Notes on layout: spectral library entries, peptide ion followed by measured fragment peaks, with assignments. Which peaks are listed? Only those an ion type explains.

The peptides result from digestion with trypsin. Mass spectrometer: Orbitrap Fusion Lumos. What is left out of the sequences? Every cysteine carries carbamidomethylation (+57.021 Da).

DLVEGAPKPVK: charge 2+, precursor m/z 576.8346
mz:129.102 I:12 ann:y1-H2O
mz:130.087 I:4 ann:y1-NH3
mz:147.112 I:13 ann:y1
mz:201.123 I:68 ann:a2
mz:226.155 I:22 ann:int PK
mz:229.118 I:100 ann:b2
mz:286.140 I:5 ann:int VEG
mz:328.186 I:20 ann:b3
mz:343.235 I:21 ann:y3
mz:413.243 I:6 ann:y8(2+)
mz:462.780 I:15 ann:y9(2+)
mz:568.383 I:23 ann:y5
mz:639.420 I:6 ann:y6
mz:696.441 I:52 ann:y7
mz:807.470 I:9 ann:y8-H2O
mz:825.484 I:66 ann:y8
mz:924.551 I:20 ann:y9
Match confidence: confident, 99%